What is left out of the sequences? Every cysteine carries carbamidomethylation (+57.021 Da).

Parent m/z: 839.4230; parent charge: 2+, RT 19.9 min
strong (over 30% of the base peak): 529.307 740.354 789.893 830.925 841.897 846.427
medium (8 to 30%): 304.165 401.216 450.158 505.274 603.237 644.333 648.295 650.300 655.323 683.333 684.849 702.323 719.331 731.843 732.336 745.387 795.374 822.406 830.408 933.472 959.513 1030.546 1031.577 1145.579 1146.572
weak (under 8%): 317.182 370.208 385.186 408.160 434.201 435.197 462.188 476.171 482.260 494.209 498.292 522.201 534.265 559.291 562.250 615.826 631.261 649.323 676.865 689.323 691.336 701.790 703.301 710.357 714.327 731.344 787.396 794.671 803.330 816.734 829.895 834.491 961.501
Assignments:
ion	m/z
y2 +ER	304.165
y3 +P	401.216
y4 +K	529.307
y5 +D	644.333
y6 +T	745.387
y7 +T	846.427
y8 +I	959.513
y9 +A	1030.546
y10 +D	1145.579
y12++ +GY	683.333
y13++ +N	740.354
y14++ +V	789.893
b4	370.208
b6 +YD	648.295
b7 +A	719.331
b9 +IT	933.472
y13-H2O++	731.344
y13-NH3++	731.843
b6-NH3	631.261
a7	691.336
parent-H2O++	830.408
int VNGY	434.201
int NGYD	450.158
Peptide matches:
1. VVNGYDAITTDKPER [0.99]
Mods: none; Monoisotopic mass: 1676.8370 Da; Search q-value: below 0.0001; Stretches of unproven order: E14-R15

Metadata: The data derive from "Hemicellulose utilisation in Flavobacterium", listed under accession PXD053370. Origin (species): Flavobacterium sp. F52. Recorded for this sample: material: whole cells; medium: minimal A medium with glucose. Proteins were subjected to digestion with trypsin. Spectra from Orbitrap Fusion.